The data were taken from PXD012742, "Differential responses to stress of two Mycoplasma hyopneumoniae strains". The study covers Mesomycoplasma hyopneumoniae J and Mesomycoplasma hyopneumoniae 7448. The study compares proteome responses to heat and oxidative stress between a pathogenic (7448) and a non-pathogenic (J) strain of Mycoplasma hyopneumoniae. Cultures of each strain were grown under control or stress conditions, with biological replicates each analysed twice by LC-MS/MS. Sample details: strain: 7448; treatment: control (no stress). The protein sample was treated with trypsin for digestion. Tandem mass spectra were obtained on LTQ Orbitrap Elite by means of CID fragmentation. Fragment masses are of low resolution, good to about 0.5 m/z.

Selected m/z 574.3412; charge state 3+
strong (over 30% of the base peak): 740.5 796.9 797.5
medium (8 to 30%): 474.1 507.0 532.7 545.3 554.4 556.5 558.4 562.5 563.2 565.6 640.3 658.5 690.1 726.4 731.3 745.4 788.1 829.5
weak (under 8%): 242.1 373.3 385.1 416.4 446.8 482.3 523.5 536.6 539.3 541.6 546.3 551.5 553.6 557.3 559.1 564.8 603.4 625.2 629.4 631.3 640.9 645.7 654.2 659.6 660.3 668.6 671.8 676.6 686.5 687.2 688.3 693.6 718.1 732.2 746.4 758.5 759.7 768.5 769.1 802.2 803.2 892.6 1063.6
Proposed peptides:
- KLTVTTNAFSIAAQKK - secure
Precursor error: +7.8 ppm; Matched intensity: 54%; Bonds covered: 10 of 15; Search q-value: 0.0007; From protein: Large ribosomal subunit protein uL15 (rplO, Q4AAF8); Residues: 121-136; Species: Mesomycoplasma hyopneumoniae; Residues whose order the peaks leave open: V4-T6, A13-K16
Assignments:
242.1,b2
446.8,y8 2+
474.1,y4
482.3,y9 2+
532.7,b10 2+
539.3,y10 2+
545.3,y5
546.3,y5 M+1
640.3,y12 2+ or y6-H2O
658.5,y6
659.6,y6 M+1
690.1,y13 2+
731.3,y14-H2O 2+
740.5,y14 2+
745.4,y7
746.4,y7 M+1
758.5,b7
759.7,b7 M+1
788.1,b15 2+ or y15-H2O 2+
796.9,y15 2+
829.5,b8
892.6,y8
1063.6,b10